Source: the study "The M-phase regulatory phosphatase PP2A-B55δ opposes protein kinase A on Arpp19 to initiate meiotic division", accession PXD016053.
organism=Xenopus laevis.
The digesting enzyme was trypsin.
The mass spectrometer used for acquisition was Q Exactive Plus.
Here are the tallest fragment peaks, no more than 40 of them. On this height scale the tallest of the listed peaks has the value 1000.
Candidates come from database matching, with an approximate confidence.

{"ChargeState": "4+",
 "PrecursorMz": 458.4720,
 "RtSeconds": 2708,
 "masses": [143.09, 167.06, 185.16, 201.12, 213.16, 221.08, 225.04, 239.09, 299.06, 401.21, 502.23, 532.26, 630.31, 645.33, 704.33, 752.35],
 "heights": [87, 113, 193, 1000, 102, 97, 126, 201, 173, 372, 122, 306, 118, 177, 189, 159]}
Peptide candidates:
1. DLVDEAKDYHLMPER: 0.90
PTMs: none
Formula: C79H123N21O27S
Monoisotopic mass: 1829.8618 Da
Error: -1.6 ppm
Explained intensity: 69%
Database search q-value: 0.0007
Order taken from the database: D1-V3, D4-E5, A6-H10, P13-R15
Ion assignments: 401.21 (y3+), 532.26 (y4+), 645.33 (y5+), 630.31 (y10++), 752.35 (y12++), 201.12 (a2+), 185.16 (int LV-CO), 213.16 (int LV)